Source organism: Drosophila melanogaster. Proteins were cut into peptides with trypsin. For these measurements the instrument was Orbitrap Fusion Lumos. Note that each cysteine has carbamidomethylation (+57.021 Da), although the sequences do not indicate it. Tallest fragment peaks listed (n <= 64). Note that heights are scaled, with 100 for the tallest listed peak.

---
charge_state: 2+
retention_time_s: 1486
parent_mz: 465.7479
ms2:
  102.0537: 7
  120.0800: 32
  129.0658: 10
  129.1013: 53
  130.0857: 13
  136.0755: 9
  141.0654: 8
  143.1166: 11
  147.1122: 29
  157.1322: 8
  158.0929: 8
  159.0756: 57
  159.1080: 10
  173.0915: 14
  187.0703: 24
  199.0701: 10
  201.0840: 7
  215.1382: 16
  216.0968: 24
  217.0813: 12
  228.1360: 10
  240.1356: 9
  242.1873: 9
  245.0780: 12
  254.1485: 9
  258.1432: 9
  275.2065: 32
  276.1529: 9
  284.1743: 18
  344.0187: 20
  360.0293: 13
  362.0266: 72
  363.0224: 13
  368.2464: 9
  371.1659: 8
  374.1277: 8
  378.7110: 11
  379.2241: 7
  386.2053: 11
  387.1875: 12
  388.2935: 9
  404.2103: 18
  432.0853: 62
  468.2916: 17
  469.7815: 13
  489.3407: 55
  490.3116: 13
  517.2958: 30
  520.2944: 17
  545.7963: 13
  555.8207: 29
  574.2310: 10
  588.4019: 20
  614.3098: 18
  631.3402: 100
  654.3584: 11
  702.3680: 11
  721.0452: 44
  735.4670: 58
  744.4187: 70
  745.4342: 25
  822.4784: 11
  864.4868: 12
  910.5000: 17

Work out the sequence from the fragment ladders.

A neutral mass of 929.481 Da follows from the precursor at m/z 465.7479 with charge 2+.

y series, read from the C-terminus, beginning at water plus a proton (19.018):
y1 147.1122: +128.0944 = K
y2 276.1529: +129.0407 = E
y3 404.2103: +128.0574 = Q
y4 517.2958: +113.0855 = L/I
y5 631.3402: +114.0444 = N
y6 744.4187: +113.0785 = L/I
The last y ion falls 186.07 short of MH+, which corresponds to a mass that would fit W, or A + D, or E + G

Putting the steps together: [186.07 Da]LNLQEK. This is not a full sequence. I and L are not distinguished.

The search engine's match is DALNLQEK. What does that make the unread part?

186.07 Da is DA, whose residues add up to 186.064.
Peptide mass: 929.482 Da (calculated).

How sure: confident, 99%
Fragment assignments: 631.3402 = y5; 744.4187 = y6; 159.0756 = a2; 129.1013 = y1-H2O; 517.2958 = y4; 147.1122 = y1; 187.0703 = b2; 614.3098 = y5-NH3; 404.2103 = y3; 130.0857 = y1-NH3; 387.1875 = y3-NH3; 386.2053 = y3-H2O; 258.1432 = y2-H2O; 276.1529 = y2; 102.0537 = E immonium